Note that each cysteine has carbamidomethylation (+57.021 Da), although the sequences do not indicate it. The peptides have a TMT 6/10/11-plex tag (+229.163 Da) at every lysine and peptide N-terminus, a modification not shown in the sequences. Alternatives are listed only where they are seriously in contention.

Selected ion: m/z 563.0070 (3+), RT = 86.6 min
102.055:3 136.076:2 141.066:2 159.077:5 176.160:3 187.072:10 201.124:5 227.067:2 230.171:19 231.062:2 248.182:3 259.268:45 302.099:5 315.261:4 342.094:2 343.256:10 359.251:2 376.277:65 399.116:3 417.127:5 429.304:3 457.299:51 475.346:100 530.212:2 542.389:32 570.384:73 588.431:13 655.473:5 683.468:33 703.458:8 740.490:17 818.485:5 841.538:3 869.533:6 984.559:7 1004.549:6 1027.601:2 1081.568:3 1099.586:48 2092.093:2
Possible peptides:
#1 LNIIGEDDIVK [firm]
Mods: only the fixed ones; Formula: C70[13C]8H133N15[15N]2O23; Monoisotopic mass: 1685.9969 Da; Precursor mass error: +1.3 ppm; Explained intensity: 88%; Bond coverage: 10 of 10; Protein: Ribonuclease J1 (rnjA, Q45493); Taxon: Bacillus subtilis; Order taken from the database: none
Fragment annotation:
  376.277 y1
  475.346 y2
  588.431 y3
  703.458 y4
  818.485 y5
  1004.549 y7
  343.256 b1
  457.299 b2
  570.384 b3
  683.468 b4
  740.490 b5
  869.533 b6
  984.559 b7
  1099.586 b8
  359.251 y1-NH3
  1081.568 b8-H2O
  315.261 a1
  429.304 a2
  542.389 a3
  655.473 a4
  841.538 a6
  159.077 GE-CO internal
  187.072 GE internal
  231.062 DD internal
  302.099 GED internal
  417.127 GEDD internal
  102.055 E immonium
  230.171 cleaved tag

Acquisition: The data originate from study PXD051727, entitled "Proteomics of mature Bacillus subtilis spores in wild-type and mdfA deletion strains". Taxon: Bacillus subtilis PY79. Sample details: strain: PY79; material: mature spores; extract: high pH reversed-phase peptide fraction; fraction: 3. Proteolysis: trypsin. The data come from Orbitrap Fusion.